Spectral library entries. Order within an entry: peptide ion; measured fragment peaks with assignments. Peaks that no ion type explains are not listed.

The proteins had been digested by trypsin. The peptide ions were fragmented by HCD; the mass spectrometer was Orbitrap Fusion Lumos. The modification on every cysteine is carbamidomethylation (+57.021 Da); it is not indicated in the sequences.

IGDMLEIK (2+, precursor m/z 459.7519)
m/z 84.081 (I 30) (imm(K-NH3))
m/z 86.097 (I 999) (imm(L/I))
m/z 104.053 (I 14) (imm(M))
m/z 129.103 (I 48) (y1-H2O)
m/z 130.087 (I 36) (y1-NH3)
m/z 143.118 (I 82) (a2)
m/z 147.113 (I 66) (y1)
m/z 171.113 (I 103) (b2)
m/z 215.140 (I 49) (internal LE-CO)
m/z 217.138 (I 17) (internal ML-CO)
m/z 243.135 (I 27) (internal LE)
m/z 245.133 (I 21) (internal ML)
m/z 258.146 (I 61) (a3)
m/z 286.141 (I 129) (b3)
m/z 360.160 (I 34) (internal DML)
m/z 371.230 (I 20) (y3-H2O)
m/z 389.241 (I 86) (y3)
m/z 417.182 (I 64) (b4)
m/z 502.271 (I 16) (a5)
m/z 530.266 (I 36) (b5)
m/z 633.366 (I 77) (y5)
m/z 748.392 (I 92) (y6)
m/z 805.414 (I 276) (y7)
Est. probability: 85%
Lower-ranked matches: IGDMLIEK (10%)

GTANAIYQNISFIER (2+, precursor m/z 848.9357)
m/z 136.076 (I 83) (imm(Y))
m/z 141.066 (I 55) (b2-H2O)
m/z 158.093 (I 48) (y1-NH3)
m/z 159.077 (I 45) (b2)
m/z 175.119 (I 174) (y1)
m/z 186.088 (I 130) (internal AN)
m/z 212.103 (I 111) (b3-H2O)
m/z 257.125 (I 107) (internal ANA)
m/z 287.136 (I 38) (y2-NH3)
m/z 292.130 (I 36) (internal YQ)
m/z 299.172 (I 61) (internal NAI)
m/z 304.163 (I 105) (y2)
m/z 326.147 (I 61) (b4-H2O)
m/z 327.131 (I 60) (b4-NH3)
m/z 344.158 (I 56) (b4)
m/z 387.200 (I 37) (a5)
m/z 397.184 (I 120) (b5-H2O)
m/z 398.168 (I 198) (b5-NH3)
m/z 415.195 (I 237) (b5)
m/z 417.247 (I 86) (y3)
m/z 500.284 (I 37) (a6)
m/z 510.269 (I 67) (b6-H2O)
m/z 511.253 (I 93) (b6-NH3)
m/z 528.280 (I 63) (b6)
m/z 564.316 (I 86) (y4)
m/z 651.348 (I 259) (y5)
m/z 764.431 (I 101) (y6)
m/z 878.475 (I 286) (y7)
m/z 989.512 (I 57) (y8-NH3)
m/z 1006.534 (I 393) (y8)
m/z 1152.572 (I 55) (y9-NH3)
m/z 1169.597 (I 999) (y9)
m/z 1282.680 (I 300) (y10)
m/z 1353.718 (I 86) (y11)
Est. probability: 99%